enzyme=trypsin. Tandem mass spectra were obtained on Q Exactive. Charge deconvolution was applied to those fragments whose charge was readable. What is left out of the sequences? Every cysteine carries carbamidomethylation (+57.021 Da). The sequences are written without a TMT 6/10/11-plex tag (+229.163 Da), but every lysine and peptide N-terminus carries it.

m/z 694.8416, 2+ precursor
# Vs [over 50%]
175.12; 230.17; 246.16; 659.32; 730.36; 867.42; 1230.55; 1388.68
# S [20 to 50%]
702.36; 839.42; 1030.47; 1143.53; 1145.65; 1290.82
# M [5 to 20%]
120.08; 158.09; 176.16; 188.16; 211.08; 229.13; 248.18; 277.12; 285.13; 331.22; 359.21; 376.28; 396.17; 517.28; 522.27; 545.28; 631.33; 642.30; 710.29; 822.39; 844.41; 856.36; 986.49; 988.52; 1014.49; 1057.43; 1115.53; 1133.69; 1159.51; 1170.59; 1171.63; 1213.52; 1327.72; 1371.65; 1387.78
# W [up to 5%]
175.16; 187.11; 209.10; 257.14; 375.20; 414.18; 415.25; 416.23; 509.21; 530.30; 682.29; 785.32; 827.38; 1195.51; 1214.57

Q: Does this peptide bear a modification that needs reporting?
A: Negative.

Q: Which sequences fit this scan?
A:
1. EGENAHFEAR	99%

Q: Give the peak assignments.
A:
120.08  F immonium
158.09  y1-NH3
175.12  y1
209.10  int(AH)
229.13  y2-NH3
230.17  whole tag
246.16  y2
257.14  int(HF-CO)
277.12  int(FE)
285.13  int(HF)
331.22  a1
359.21  b1
375.20  y3
396.17  int(HFE-H2O)
414.18  int(HFE)
416.23  b2
517.28  a3
522.27  y4
545.28  b3
631.33  a4
642.30  b4-NH3
659.32  b4
702.36  a5
730.36  b5
827.38  y7-NH3
839.42  a6
844.41  y7
867.42  b6
986.49  a7
1014.49  b7
1030.47  y9
1115.53  a8
1143.53  b8
1214.57  b9
1388.68  prec

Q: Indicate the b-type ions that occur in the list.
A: b1, b2, b3, b4, b5, b6, b7, b8 and b9.

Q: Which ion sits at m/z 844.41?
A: The signal at m/z 844.41 corresponds to y7, namely the last 7 residues (NAHFEAR), charge 1+.